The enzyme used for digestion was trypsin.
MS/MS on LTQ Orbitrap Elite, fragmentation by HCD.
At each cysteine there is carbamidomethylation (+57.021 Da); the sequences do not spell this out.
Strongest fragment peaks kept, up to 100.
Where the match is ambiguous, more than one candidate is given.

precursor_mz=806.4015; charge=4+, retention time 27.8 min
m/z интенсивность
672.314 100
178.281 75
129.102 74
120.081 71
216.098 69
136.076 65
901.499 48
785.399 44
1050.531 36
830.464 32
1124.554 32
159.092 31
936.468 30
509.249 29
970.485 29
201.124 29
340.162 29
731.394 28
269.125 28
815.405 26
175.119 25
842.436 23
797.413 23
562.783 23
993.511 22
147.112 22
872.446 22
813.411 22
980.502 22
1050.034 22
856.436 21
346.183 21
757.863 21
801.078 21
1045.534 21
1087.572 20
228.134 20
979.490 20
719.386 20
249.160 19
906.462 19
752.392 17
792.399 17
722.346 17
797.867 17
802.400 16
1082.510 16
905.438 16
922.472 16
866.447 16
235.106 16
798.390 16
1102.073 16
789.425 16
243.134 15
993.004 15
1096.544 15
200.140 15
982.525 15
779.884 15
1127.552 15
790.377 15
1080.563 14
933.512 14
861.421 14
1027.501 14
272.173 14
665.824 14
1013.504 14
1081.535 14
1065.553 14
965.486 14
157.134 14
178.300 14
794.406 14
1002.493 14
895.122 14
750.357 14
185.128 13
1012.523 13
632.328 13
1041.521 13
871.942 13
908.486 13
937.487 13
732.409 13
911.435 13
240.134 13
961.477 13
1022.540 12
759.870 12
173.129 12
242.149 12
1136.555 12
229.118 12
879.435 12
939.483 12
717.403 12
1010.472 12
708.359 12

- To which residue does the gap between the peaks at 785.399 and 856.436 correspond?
  For a gap of 71.037, the match is alanine (A), with residue mass 71.037.

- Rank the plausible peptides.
  AKDYENAIKFYSQAIELNPGNAIYYGNR
Confidence in the match: 99%
Close rivals: n/a

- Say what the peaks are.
  120.081 immonium F, 136.076 immonium Y, 175.119 y(1), 200.140 b(2), 269.125 NPG internal, 340.162 PGNA internal, 346.183 y(3), 509.249 y(4), 562.783 y(10)^2, 672.314 y(5), 779.884 b(13)^2, 785.399 y(6), 797.413 y(14)^2, 813.411 b(22)^3, 815.405 b(14)^2, 856.436 y(7), 871.942 b(15)^2, 872.446 b(15)^2 iso1, 905.438 b(8), 936.468 b(16)^2, 970.485 y(8), 993.004 b(17)^2, 993.511 b(17)^2 iso1, 1010.472 y(9)-NH3, 1013.504 y(18)-NH3^2, 1027.501 y(9), 1041.521 b(18)-NH3^2, 1050.034 b(18)^2, 1050.531 b(18)^2 iso1, 1124.554 y(10)

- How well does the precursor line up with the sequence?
  Using the theoretical m/z of 806.4018, one obtains an error of -0.4 ppm.

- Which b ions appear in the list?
  b2, b8, b13, b14, b15, b16, b17, b18 and b22.

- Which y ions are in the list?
  y1, y3, y4, y5, y6, y7, y8, y9, y10 and y14.